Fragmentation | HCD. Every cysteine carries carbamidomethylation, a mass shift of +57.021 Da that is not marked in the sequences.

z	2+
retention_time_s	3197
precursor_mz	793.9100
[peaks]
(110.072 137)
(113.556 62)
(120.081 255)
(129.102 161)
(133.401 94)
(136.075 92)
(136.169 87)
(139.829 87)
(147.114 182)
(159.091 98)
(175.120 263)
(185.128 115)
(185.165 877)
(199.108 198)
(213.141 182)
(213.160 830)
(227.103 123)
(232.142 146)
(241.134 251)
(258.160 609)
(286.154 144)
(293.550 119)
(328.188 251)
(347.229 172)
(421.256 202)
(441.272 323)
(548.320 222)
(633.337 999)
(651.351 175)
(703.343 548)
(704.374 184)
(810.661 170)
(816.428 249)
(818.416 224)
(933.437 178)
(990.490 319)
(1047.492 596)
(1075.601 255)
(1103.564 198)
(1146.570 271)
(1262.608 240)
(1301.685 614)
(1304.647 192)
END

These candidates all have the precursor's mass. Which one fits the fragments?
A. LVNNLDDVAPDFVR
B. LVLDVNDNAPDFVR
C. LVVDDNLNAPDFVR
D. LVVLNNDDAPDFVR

(B)

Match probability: 99%
Annotated peaks:
633.34,y5
185.17,a2
213.16,b2
1047.49,y9
441.27,b4
175.12,y1
120.08,immonium F
328.19,int VLD
818.42,y7
421.26,y3
704.37,y6
933.44,y8